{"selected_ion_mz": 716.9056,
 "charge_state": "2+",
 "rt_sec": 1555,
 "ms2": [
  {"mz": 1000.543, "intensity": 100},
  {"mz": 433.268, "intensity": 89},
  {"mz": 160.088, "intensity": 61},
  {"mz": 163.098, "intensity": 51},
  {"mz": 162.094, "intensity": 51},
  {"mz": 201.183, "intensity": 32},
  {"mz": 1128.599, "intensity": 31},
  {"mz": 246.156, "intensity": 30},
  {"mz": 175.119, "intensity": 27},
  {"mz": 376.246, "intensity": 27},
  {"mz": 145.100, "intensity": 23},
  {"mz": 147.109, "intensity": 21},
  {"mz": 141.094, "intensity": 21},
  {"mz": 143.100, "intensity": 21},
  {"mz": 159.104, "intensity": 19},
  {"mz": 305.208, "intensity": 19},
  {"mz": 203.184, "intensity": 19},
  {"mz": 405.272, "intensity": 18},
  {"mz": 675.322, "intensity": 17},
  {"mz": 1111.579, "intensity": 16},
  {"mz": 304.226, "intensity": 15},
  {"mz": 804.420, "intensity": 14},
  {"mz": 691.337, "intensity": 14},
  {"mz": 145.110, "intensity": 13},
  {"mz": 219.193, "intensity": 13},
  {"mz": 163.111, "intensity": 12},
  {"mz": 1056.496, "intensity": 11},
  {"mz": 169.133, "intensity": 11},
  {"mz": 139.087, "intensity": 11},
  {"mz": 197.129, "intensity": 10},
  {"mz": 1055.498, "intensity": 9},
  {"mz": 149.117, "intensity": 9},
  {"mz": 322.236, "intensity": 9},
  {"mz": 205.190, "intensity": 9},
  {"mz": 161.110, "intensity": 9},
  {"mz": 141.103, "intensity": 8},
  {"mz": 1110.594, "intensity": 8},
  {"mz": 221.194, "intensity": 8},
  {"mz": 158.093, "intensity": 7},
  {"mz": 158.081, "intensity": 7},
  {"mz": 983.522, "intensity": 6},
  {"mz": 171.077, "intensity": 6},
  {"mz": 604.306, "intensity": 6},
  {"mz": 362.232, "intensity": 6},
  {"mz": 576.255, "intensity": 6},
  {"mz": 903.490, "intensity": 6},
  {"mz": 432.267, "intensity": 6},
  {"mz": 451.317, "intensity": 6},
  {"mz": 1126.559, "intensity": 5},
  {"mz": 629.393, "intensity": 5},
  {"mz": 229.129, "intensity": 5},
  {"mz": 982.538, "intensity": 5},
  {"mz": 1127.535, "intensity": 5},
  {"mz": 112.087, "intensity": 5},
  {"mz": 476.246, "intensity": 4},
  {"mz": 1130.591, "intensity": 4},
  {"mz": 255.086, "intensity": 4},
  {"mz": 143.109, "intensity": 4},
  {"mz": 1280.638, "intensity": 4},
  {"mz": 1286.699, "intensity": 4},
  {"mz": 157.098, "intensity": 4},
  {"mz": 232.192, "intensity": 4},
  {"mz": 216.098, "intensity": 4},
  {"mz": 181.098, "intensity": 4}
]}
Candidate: [iTRAQ8plex]-QPVLSQTEAR, 99%
PTMs: an iTRAQ 8-plex tag on the N-terminus
Formula: C54[13C]7H105N18[15N]O20
Monoisotopic mass: 1431.7988 Da
Error: -1.5 ppm
Species: Homo sapiens
Order not fixed by the main ion series: T7-E8
Fragment assignments:
| m/z | ion |
|---|---|
| 175.12 | y1 |
| 246.16 | y2 |
| 476.25 | y4 |
| 604.31 | y5 |
| 691.34 | y6 |
| 804.42 | y7 |
| 903.49 | y8 |
| 1000.54 | y9 |
| 433.27 | b1 |
| 629.39 | b3 |
| 158.09 | y1-NH3 |
| 229.13 | y2-NH3 |
| 982.54 | y9-H2O |
| 983.52 | y9-NH3 |
| 405.27 | a1 |
| 112.09 | R-NH3 immonium |

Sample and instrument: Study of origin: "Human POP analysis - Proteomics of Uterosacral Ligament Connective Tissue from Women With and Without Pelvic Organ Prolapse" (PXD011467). Sampled organism(s): Homo sapiens. Digested with trypsin. The measurements were made on Q Exactive.